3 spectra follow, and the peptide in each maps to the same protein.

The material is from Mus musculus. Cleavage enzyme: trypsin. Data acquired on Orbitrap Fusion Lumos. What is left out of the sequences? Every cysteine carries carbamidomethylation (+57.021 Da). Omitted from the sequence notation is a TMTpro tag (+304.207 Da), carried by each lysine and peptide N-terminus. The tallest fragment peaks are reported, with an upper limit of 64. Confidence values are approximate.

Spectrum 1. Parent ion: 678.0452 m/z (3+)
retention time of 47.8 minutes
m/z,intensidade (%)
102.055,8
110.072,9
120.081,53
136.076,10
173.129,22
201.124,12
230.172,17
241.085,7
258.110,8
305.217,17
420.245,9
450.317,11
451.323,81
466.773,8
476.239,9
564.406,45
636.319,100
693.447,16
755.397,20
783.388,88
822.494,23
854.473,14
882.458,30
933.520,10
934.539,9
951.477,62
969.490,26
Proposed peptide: DTDFVSLQEELK 99%
Ions assigned: 451.323 y_1; 564.406 y_2; 693.447 y_3; 822.494 y_4; 420.245 b_1; 636.319 b_3; 783.388 b_4; 882.458 b_5; 969.490 b_6; 933.520 y_5-NH3; 466.773 y_5-H2O(2+); 951.477 b_6-H2O; 755.397 a_4; 173.129 int SL-CO; 201.124 int SL; 258.110 int QE; 102.055 Imm-E; 120.081 Imm-F; 305.217 intact tag

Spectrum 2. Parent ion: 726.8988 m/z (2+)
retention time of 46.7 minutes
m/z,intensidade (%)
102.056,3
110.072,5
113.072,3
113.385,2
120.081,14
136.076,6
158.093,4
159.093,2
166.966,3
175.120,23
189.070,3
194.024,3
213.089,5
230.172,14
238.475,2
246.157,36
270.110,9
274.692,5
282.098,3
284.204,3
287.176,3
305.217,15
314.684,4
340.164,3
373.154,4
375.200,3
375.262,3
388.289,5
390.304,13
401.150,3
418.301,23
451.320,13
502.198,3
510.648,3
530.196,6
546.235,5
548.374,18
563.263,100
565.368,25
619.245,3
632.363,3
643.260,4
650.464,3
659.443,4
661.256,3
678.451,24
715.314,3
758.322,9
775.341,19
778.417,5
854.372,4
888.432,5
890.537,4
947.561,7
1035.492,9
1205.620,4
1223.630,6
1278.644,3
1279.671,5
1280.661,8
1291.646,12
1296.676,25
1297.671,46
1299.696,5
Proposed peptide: LFLPDGMEAR 99%
Ions assigned: 175.120 y_1; 246.157 y_2; 375.200 y_3; 563.263 y_5; 775.341 y_7; 888.432 y_8; 1035.492 y_9; 418.301 b_1; 565.368 b_2; 678.451 b_3; 890.537 b_5; 947.561 b_6; 158.093 y_1-NH3; 546.235 y_5-NH3; 661.256 y_6-NH3; 758.322 y_7-NH3; 390.304 a_1; 650.464 a_3; 189.070 int GM; 213.089 int PD; 270.110 int PDG; 401.150 int PDGM; 530.196 int PDGME; 102.056 Imm-E; 120.081 Imm-F; 305.217 intact tag

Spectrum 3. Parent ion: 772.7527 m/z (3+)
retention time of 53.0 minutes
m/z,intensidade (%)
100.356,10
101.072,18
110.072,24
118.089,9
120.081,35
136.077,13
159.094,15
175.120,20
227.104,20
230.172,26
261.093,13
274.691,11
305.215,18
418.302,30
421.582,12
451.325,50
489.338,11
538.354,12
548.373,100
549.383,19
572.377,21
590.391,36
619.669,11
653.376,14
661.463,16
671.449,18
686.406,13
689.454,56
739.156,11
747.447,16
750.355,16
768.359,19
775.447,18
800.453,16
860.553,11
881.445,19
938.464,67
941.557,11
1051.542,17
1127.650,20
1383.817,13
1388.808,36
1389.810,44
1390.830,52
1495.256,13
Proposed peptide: ECSSLGIQVDDFLPK 99%
Ions assigned: 451.325 y_1; 548.373 y_2; 274.691 y_2(2+); 661.463 y_3; 768.359 b_4; 881.445 b_5; 938.464 b_6; 1051.542 b_7; 750.355 b_4-H2O; 101.072 Imm-Q; 120.081 Imm-F; 305.215 intact tag

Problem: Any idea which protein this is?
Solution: Sarcolemmal membrane-associated protein (Slmap, Q3URD3).

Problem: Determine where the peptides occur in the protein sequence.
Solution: LFLPDGMEAR (127-136), ECSSLGIQVDDFLPK (391-405), DTDFVSLQEELK (616-627).

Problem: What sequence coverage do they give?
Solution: Sequence coverage is 4% (37 of 845 residues).